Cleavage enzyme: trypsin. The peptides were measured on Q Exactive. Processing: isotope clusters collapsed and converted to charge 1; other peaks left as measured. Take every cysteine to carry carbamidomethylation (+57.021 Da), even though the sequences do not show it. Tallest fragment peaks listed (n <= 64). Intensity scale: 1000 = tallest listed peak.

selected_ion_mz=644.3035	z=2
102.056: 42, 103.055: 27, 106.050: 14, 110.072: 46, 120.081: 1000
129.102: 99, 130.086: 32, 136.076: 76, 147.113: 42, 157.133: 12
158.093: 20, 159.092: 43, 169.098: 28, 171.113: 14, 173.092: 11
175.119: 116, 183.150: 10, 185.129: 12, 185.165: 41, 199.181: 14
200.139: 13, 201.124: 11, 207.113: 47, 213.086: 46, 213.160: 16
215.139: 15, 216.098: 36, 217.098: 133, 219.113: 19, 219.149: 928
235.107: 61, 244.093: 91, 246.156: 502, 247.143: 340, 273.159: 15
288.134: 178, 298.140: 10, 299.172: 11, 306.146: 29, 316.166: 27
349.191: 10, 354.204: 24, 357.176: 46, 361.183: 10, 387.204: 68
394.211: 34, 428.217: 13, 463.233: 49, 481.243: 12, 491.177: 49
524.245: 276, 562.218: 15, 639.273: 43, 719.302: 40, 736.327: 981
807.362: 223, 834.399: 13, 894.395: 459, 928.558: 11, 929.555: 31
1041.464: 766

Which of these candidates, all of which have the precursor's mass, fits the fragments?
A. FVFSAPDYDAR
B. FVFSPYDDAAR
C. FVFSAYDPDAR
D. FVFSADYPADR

The answer is A, FVFSAPDYDAR. Matched b and y ion counts: 12 for A, 8 for B, 10 for C and 9 for D.

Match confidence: 99%
Assignments: immonium F (120.08) | immonium Y (136.08) | y1-NH3 (158.09) | int AP (169.10) | y1 (175.12) | int FS-CO (207.11) | int PD (213.09) | int FS-H2O (217.10) | a2 (219.15) | int FS (235.11) | y2 (246.16) | b2 (247.14) | int FSA-H2O (288.13) | int FSA (306.15) | y3 (361.18) | b3 (394.21) | b4-H2O (463.23) | b4 (481.24) | int PDYD (491.18) | y4 (524.25) | int PDYDA (562.22) | y5 (639.27) | y6-NH3 (719.30) | y6 (736.33) | y7 (807.36) | y8 (894.40) | y9 (1041.46)